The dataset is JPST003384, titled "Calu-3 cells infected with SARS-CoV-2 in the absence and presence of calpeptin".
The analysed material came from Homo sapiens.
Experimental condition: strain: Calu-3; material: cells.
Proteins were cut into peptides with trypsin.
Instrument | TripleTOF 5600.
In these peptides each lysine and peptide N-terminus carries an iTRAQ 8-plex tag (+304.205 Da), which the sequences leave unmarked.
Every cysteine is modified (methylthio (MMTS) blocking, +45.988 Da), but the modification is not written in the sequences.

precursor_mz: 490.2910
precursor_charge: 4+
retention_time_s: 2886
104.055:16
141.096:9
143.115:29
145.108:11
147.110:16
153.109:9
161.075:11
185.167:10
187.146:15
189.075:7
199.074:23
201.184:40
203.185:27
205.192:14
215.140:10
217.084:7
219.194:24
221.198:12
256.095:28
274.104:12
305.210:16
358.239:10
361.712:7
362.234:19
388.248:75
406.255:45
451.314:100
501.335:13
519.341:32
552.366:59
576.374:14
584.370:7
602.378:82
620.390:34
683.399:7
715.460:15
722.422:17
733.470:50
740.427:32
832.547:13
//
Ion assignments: 451.31 (y1 +K) | 552.37 (y2 +T) | 683.40 (y3 +M) | 740.43 (y4 +G) | 406.26 (b1 +T) | 519.34 (b2 +L) | 620.39 (b3 +T) | 733.47 (b4 +I) | 832.55 (b5 +V) | 722.42 (y4-H2O) | 361.71 (y4-H2O²⁺) | 501.34 (b2-H2O) | 602.38 (b3-H2O) | 715.46 (b4-H2O) | 215.14 (internal-LT) | 274.10 (internal-DTG) | 104.06 (Imm-M) | 305.21 (whole tag)
Possible sequences:
* TLTIVDTGIGMTK (0.50)
* TLTLVDTGIGMTK (0.50)
I/L variants: identical fragment masses.
Measured neutral mass: 1957.135 Da